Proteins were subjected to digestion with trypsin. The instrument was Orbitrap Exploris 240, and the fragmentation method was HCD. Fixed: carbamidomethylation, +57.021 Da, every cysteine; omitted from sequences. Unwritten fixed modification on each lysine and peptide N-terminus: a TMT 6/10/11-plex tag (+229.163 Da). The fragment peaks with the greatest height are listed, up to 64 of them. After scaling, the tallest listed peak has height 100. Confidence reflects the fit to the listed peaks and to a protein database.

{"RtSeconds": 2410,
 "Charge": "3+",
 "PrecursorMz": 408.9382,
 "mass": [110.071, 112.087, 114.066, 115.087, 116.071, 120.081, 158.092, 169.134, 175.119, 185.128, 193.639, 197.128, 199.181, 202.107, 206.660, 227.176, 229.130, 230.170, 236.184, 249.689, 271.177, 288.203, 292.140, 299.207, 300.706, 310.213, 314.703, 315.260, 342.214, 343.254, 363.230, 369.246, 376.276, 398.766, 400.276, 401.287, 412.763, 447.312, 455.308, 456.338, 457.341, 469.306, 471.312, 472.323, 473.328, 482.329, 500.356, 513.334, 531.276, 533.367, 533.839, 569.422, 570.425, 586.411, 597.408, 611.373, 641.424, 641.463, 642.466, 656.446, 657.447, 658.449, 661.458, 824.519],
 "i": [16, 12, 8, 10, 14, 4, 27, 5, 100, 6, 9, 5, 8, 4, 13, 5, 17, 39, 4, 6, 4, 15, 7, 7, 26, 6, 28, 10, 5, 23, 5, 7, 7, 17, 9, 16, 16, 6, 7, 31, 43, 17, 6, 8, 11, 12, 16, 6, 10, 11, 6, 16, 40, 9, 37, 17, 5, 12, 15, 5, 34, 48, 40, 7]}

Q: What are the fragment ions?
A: imm. R-NH3 (112.087), y1-NH3 (158.092), y1 (175.119), b1++ (193.639), intact tag (230.170), y2-NH3 (271.177), y2 (288.203), y5++ (299.207), PVL internal (310.213), b3++ (314.703), b4++ (363.230), y3 (401.287), b5++ (412.763), b6++ (469.306), b2-NH3 (482.329), y4 (500.356), y5 (597.408), b3-NH3 (611.373), b5 (824.519)

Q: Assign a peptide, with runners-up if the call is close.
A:
1. RIEPVLIR, probability 99%

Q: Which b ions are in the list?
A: b1, b3, b4, b5 and b6.

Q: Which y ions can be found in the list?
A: y1, y2, y3, y4 and y5.